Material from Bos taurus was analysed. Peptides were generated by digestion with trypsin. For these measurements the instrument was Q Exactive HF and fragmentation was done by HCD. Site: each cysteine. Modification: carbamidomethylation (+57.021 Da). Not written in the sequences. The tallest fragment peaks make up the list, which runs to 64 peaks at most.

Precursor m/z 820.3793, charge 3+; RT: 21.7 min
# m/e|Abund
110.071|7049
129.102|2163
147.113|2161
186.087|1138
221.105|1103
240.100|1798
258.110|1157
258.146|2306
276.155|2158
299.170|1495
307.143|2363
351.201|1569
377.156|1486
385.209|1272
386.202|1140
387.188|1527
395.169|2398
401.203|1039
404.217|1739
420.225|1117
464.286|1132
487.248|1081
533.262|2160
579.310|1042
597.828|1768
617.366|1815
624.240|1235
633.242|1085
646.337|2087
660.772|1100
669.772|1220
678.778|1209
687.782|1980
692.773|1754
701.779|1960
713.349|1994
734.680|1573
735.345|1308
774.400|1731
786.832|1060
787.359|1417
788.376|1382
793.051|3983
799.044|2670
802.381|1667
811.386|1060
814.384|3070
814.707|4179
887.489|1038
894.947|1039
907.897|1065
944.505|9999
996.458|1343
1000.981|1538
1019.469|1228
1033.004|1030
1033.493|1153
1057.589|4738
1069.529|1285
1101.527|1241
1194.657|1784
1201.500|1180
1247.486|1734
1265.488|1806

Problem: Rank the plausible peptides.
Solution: EQHM[Oxidation]EHQEAEHLGLQLEQEK (prob. 0.99)

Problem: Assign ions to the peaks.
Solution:
147.11 → y1
276.16 → y2
404.22 → y3
533.26 → y4
646.34 → y5
774.40 → y6
887.49 → y7
944.51 → y8
1057.59 → y9
1194.66 → y10
597.83 → y10^2
894.95 → y15^2
1033.00 → y17^2
1101.53 → y18^2
734.68 → y18^3
258.11 → b2
395.17 → b3
1265.49 → b10
633.24 → b10^2
701.78 → b11^2
786.83 → b13^2
129.10 → y1-H2O
258.15 → y2-H2O
386.20 → y3-H2O
387.19 → y3-NH3
240.10 → b2-H2O
377.16 → b3-H2O
1247.49 → b10-H2O
624.24 → b10-H2O^2
692.77 → b11-H2O^2
1019.47 → b17-H2O^2
799.04 → precursor-CH4SO^3
814.38 → precursor-H2O^3
814.71 → precursor-NH3^3
299.17 → int(GLQ)
110.07 → Imm-H